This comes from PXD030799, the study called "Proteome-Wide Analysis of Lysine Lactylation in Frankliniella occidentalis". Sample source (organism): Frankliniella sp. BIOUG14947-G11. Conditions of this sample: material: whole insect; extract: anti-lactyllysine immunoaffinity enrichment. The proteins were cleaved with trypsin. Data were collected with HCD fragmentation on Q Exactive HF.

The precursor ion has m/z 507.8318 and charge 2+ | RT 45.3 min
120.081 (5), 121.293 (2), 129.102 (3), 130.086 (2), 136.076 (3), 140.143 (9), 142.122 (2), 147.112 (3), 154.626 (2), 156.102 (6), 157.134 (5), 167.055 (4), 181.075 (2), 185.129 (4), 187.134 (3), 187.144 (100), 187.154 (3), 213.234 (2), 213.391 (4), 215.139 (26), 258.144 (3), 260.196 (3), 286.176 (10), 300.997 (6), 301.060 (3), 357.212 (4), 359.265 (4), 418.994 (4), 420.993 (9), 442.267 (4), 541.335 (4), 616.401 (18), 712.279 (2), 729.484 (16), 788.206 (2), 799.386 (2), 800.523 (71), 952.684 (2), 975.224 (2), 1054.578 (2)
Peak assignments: {"a2": 187.144, "y7": 800.523, "b2": 215.139, "y5": 616.401, "y6": 729.484, "b3": 286.176, "int IA-28": 157.134, "int AIGK(+72.02)": 442.267, "int GK(+72.02)V": 357.212, "y3": 359.265, "int IA": 185.129, "int GK(+72.02)": 258.144, "y2": 260.196, "y1": 147.112, "y1-18": 129.102, "y1-17": 130.086}
Leading candidate: TIAIGK(+72.02)VLK
Match confidence: 90%
Error: +0.6 ppm
Cleavages seen: 6 of 8
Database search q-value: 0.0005
Neutral mass: 1013.649 Da